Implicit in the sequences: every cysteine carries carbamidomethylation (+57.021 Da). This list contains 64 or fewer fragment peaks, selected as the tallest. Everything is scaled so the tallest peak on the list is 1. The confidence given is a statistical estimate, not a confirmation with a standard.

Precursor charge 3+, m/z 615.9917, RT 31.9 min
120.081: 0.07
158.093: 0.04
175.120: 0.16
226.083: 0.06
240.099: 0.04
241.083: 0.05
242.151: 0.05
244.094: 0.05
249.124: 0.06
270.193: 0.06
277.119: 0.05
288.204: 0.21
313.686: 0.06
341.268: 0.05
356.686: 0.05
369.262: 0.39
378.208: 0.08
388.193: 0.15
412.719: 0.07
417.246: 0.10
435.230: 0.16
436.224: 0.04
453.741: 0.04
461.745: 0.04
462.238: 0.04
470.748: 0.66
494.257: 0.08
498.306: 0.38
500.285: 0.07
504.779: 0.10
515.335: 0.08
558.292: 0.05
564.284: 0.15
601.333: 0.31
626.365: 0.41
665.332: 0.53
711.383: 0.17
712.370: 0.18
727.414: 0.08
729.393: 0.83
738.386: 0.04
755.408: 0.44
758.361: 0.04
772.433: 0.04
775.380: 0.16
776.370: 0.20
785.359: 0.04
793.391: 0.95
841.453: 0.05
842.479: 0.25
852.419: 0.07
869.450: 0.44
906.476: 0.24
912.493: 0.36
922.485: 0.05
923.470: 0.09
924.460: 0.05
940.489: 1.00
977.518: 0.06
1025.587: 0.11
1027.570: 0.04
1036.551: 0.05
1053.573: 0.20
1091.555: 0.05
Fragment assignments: y1 +R at 175.120 | y2 +L at 288.204 | y3 +E at 417.246 | y4 +M[Oxidation] at 564.284 | y5 +T at 665.332 | y6 +Q at 793.391 | y7 +I at 906.476 | y7²⁺ at 453.741 | y8 +A at 977.518 | y9 +N at 1091.555 | b2 +RI at 270.193 | b3 +V at 369.262 | b4 +E at 498.306 | b5 +Q at 626.365 | b5²⁺ at 313.686 | b6 +E at 755.408 | b6²⁺ at 378.208 | b7 +N at 869.450 | b7²⁺ at 435.230 | b8 +A at 940.489 | b8²⁺ at 470.748 | b9 +I at 1053.573 | y1-NH3 at 158.093 | y4-CH4SO at 500.285 | y5-CH4SO at 601.333 | y6-CH4SO at 729.393 | y6-H2O at 775.380 | y6-NH3 at 776.370 | y6-H2O²⁺ at 388.193 | y7-CH4SO at 842.479 | b6-NH3 at 738.386 | b7-NH3 at 852.419 | b8-H2O at 922.485 | b8-NH3 at 923.470 | b8-H2O²⁺ at 461.745 | b8-NH3²⁺ at 462.238 | b9-NH3 at 1036.551 | a3 at 341.268 | a6 at 727.414 | a7 at 841.453 | a8 at 912.493 | int. EN-H2O at 226.083 | int. IQ at 242.151 | int. EN at 244.094
Peptide call: RIVEQENAIQTM[Oxidation]ELR [0.99]
Modified residues: oxidation on M12; Chemical formula: C76H132N24O27S; Calculated monoisotopic mass: 1844.9414 Da; Precursor mass error: +6.4 ppm; Taxon: Homo sapiens

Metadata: Sampled organism(s): Homo sapiens. The spectra were recorded with HCD fragmentation.